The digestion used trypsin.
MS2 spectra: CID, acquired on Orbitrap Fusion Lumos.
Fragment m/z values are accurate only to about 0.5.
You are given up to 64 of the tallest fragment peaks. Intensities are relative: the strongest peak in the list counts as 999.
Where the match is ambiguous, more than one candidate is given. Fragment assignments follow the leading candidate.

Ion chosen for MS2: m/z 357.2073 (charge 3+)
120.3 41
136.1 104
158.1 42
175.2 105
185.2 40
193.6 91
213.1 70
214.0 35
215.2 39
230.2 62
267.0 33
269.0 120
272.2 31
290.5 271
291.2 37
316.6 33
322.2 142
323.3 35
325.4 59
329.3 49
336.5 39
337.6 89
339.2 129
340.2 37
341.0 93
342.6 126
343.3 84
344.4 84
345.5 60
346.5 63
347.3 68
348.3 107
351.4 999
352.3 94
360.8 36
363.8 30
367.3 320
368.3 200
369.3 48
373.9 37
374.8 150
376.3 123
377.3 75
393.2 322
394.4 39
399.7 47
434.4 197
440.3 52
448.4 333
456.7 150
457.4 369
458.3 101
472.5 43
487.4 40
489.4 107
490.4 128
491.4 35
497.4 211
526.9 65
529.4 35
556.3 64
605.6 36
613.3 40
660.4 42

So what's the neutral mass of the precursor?
In daltons, 1068.600, from (m/z − 1.00728) × 3.

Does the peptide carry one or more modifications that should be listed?
Yes, this peptide carries a TMT 6/10/11-plex tag on the N-terminus.

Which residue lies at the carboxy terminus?
Arginine, symbol R.

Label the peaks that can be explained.
immonium Y 136.1
y1 175.2
b1²⁺ 193.6
y2 322.2
b4²⁺ 339.2
y6²⁺ 342.6
precursor-H2O³⁺ 351.4
b5²⁺ 374.8
y3-NH3 376.3
y3 393.2
y3 M+1 394.4
b6²⁺ 448.4
b2 457.4
b2 M+1 458.3
b3-NH3 497.4
y4 556.3
y5 613.3

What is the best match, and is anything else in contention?
(tmt)-RAGYAFR, 99%

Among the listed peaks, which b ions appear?
b1, b2, b4, b5 and b6.

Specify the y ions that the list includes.
y1, y2, y3, y4, y5 and y6.